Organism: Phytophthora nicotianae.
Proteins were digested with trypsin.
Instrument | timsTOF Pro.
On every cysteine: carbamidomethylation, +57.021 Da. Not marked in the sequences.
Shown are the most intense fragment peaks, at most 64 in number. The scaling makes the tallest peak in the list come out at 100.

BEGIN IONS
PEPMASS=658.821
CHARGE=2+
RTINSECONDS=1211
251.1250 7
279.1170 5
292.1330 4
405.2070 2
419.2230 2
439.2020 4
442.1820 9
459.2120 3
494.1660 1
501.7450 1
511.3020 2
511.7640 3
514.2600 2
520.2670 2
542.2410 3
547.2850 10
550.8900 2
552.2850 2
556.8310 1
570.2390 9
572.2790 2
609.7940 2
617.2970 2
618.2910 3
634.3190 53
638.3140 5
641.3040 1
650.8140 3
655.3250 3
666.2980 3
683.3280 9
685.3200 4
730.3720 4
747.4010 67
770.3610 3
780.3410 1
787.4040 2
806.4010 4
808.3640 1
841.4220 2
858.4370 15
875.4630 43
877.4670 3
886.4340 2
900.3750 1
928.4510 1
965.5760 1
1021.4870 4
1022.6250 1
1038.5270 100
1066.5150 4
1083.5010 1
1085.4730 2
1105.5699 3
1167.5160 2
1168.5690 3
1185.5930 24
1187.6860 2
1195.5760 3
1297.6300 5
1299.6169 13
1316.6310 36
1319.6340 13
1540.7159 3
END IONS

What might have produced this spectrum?
MFYQLSQNASK [confident, 99%]

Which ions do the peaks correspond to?
y4 at 419.2230, y5 at 547.2850, y6 at 634.3190, y7 at 747.4010, y8 at 875.4630, y9 at 1038.5270, y10 at 1185.5930, b2 at 279.1170, b3 at 442.1820, b4 at 570.2390, b5 at 683.3280, b6 at 770.3610, b9 at 1083.5010, y6-NH3 at 617.2970, y7-NH3 at 730.3720, y8-NH3 at 858.4370, y9-NH3 at 1021.4870, y10-NH3 at 1168.5690, b5-NH3 at 666.2980, a2 at 251.1250, precursor at 1316.6310, internal-YQ at 292.1330, internal-FYQ at 439.2020, internal-FYQL at 552.2850